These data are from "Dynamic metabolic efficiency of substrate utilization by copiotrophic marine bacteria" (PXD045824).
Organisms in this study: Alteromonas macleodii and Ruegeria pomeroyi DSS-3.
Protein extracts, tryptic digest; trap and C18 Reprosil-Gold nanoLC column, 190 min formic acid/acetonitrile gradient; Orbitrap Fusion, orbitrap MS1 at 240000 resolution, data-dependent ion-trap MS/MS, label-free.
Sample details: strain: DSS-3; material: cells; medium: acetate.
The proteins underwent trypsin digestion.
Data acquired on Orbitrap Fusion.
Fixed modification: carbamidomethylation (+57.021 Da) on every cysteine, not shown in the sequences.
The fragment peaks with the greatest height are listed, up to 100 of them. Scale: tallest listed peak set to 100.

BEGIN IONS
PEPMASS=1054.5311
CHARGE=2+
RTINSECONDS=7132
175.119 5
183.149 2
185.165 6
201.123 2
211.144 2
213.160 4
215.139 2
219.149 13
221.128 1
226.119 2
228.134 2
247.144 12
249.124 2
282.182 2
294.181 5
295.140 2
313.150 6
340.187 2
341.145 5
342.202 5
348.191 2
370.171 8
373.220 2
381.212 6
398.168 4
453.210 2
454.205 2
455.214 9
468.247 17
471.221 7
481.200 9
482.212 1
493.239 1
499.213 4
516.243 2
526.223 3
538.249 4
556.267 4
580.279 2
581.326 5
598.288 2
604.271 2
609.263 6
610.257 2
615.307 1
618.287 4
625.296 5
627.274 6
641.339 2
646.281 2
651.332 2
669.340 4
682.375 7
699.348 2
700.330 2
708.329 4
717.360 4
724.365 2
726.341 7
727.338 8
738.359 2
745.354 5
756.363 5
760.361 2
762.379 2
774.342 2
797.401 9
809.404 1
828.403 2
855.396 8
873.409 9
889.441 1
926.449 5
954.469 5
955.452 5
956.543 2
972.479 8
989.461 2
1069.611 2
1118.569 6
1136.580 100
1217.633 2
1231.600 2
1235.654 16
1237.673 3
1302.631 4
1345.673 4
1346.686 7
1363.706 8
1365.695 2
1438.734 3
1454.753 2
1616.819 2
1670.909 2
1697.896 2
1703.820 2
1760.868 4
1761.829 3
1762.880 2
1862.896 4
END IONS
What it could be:
1) VFTGSD(-h2o)GVQVPLEDTISSFK	high
PTMs: dehydration on D6; Formula: C95H146N22O32; Calculated monoisotopic mass: 2107.0474 Da; Precursor mass error: +0.1 ppm; Explained intensity: 63%; Cleavages seen: 14 of 19; Source protein: ATP synthase subunit beta (atpD, Q5LNP1); Residues: 419-438; Organism: Ruegeria pomeroyi; Order not fixed by the main ion series: V1-F2, G4-S5, D6-G7, P11-L12, F19-K20
Fragment annotation: internal-PL-CO = 183.149; internal-IS = 201.123; internal-PL = 211.144; internal-TI = 215.139; a2 = 219.149; internal-FT-CO = 221.128; internal-VQ = 228.134; b2 = 247.144; internal-FT = 249.124; y2 = 294.181; internal-PLE = 340.187; internal-SD(-h2o)GV = 341.145; b3 = 348.191; y3 = 381.212; internal-PLED = 455.214; y4 = 468.247; y5 = 581.326; a7 = 618.287; b7 = 646.281; internal-PLEDTI = 669.340; y6 = 682.375; a8 = 717.360; b8-H2O = 727.338; b8 = 745.354; y7 = 797.401; b9-H2O = 855.396; b9 = 873.409; y8 = 926.449; b10-H2O = 954.469; b10-NH3 = 955.452; b10 = 972.479; y10-H2O = 1118.569; y10 = 1136.580; y11-H2O = 1217.633; y11 = 1235.654; y12-NH3 = 1346.686; y12 = 1363.706; y15 = 1616.819; y17 = 1760.868